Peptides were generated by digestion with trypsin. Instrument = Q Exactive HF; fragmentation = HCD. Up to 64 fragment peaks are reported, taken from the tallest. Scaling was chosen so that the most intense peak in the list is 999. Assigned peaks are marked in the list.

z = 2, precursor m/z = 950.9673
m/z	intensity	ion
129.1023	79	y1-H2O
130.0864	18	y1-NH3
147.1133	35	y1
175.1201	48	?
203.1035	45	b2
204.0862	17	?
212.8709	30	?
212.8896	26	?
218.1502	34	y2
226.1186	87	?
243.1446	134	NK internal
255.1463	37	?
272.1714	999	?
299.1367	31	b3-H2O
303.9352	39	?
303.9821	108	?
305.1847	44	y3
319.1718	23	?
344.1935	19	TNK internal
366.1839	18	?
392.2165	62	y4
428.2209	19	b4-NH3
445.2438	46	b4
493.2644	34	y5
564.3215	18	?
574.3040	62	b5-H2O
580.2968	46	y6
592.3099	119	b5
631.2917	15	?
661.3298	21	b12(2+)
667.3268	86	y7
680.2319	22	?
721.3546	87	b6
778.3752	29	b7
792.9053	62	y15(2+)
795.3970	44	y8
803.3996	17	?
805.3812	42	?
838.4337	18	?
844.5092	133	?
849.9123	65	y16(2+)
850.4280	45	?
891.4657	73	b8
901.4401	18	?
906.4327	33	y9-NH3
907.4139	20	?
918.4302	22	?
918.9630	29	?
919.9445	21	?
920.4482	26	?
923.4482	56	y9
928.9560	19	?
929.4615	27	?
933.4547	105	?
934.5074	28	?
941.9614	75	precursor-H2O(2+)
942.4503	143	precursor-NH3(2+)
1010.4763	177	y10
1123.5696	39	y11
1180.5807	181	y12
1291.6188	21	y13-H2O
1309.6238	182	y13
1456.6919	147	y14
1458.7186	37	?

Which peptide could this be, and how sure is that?
TTNKFEGLSQQSSTSSAK, probability 99%